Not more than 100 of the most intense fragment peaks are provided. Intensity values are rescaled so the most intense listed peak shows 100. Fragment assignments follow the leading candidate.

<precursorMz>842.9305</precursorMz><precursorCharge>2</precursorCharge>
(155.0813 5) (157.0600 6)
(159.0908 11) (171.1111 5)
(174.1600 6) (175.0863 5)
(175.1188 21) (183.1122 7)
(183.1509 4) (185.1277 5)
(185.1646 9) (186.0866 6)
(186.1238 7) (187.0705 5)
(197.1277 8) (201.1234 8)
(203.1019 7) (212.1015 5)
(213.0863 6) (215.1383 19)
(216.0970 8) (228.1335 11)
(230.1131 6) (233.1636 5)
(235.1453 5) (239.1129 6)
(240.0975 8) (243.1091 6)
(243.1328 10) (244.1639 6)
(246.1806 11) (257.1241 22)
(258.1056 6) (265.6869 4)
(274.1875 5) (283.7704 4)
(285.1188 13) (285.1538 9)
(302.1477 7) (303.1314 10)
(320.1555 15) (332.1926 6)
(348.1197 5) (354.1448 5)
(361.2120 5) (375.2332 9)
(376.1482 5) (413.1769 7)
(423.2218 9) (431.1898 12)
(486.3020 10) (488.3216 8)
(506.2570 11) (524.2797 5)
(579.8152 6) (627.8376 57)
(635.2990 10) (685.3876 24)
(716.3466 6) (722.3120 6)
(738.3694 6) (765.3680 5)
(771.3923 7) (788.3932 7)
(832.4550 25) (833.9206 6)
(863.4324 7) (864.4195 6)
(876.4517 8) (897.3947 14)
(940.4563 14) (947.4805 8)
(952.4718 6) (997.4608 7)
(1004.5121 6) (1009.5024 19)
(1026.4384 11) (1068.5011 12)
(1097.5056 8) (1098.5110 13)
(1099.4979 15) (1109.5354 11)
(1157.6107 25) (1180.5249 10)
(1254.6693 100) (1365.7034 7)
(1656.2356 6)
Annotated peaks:
b2-H2O 157.0600
y2 246.1806
b3-H2O 285.1188
b3 303.1314
y3 361.2120
b4-H2O 413.1769
int. PPLD 423.2218
b4 431.1898
y11++ 627.8376
y6 685.3876
b7 738.3694
y7 832.4550
precursor-H2O++ 833.9206
y8 947.4805
b10 1097.5056
y10 1157.6107
y11 1254.6693
y12-NH3 1365.7034
Top candidate: SSQQPPLDFPLNDVK
Match confidence: very high
Other candidates: none in contention
Formula: C75H117N19O25
Calculated monoisotopic mass: 1683.8468 Da
Precursor mass error: -0.2 ppm
Neutral mass: 1683.846 Da

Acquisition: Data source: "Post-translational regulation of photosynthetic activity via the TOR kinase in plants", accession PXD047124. Species sampled: Nicotiana benthamiana. Conditions of this sample: material: leaf; treatment: biotin labelling; time: 2 h; extract: streptavidin enrichment of biotinylated proteins. Peptides were produced with trypsin as the protease. Setup: Q Exactive, HCD.